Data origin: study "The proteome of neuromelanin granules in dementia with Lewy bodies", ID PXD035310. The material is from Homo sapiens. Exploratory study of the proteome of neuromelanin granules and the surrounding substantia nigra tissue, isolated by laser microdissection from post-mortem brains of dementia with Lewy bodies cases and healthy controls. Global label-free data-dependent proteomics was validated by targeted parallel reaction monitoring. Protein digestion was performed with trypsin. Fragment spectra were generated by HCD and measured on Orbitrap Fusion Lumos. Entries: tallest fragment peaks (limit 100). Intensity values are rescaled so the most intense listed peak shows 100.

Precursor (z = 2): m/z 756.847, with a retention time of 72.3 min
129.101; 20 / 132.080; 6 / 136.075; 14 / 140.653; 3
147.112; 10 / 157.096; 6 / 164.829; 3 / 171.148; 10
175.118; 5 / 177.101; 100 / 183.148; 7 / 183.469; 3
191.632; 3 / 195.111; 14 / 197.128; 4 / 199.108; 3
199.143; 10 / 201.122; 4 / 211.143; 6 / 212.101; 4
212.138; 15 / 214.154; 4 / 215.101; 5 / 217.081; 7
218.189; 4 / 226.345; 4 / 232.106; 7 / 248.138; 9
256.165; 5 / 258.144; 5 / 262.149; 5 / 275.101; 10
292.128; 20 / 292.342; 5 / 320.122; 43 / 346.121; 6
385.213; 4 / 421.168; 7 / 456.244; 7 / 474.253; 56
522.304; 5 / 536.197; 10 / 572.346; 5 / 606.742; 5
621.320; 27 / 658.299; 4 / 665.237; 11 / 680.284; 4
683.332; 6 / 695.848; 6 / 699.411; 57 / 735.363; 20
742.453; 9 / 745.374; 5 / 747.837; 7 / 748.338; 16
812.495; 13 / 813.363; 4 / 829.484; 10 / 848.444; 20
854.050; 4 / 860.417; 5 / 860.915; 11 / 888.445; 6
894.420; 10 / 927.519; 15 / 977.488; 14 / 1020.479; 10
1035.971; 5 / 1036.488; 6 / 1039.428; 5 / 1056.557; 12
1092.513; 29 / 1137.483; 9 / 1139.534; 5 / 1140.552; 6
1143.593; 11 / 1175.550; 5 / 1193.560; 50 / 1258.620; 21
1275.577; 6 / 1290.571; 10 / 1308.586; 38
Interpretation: (cam)-FDTDELNFPTEK, probability 0.75
Precursor neutral mass: 1511.679 Da
Peak identities: 129.101 y1-H2O, 147.112 y1, 177.101 a1, 199.108 internal PT, 217.081 internal DT, 258.144 y2-H2O, 292.128 a2, 320.122 b2, 346.121 internal TDE, 421.168 b3, 456.244 y4-H2O, 474.253 y4, 536.197 b4, 621.320 y5, 665.237 b5, 735.363 y6, 747.837 precursor-H2O++, 848.444 y7, 977.488 y8, 1039.428 b8, 1092.513 y9, 1175.550 y10-H2O, 1193.560 y10, 1290.571 y11-H2O, 1308.586 y11